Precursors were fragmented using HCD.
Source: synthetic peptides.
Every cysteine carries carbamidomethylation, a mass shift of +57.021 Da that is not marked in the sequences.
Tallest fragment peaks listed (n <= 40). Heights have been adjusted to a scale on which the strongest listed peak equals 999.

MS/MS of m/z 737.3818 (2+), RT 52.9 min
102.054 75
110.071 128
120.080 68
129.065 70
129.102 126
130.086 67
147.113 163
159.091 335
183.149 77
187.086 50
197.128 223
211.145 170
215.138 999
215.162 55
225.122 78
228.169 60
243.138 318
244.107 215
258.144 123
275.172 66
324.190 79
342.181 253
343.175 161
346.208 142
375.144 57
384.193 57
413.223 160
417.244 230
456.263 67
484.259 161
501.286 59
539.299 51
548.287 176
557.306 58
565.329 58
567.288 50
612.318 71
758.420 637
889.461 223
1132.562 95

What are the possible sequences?
EIVGWMPLMAAQK
How sure: 99%

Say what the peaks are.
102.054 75 a1
110.071 128 ?
120.080 68 ?
129.065 70 ?
129.102 126 y1-H2O
130.086 67 y1-NH3
147.113 163 y1
159.091 335 immonium W
183.149 77 int. PL-CO
187.086 50 ?
197.128 223 ?
211.145 170 int. PL
215.138 999 a2
215.162 55 ?
225.122 78 b2-H2O
228.169 60 ?
243.138 318 ?
244.107 215 int. GW
258.144 123 y2-NH3
275.172 66 y2
324.190 79 b3-H2O
342.181 253 int. MPL
343.175 161 int. VGW
346.208 142 y3
375.144 57 ?
384.193 57 ?
413.223 160 int. PLMA
417.244 230 y4
456.263 67 int. IVGW
484.259 161 int. PLMAA
501.286 59 ?
539.299 51 ?
548.287 176 y5
557.306 58 ?
565.329 58 ?
567.288 50 b5-H2O
612.318 71 int. PLMAAQ
758.420 637 y7
889.461 223 y8
1132.562 95 y10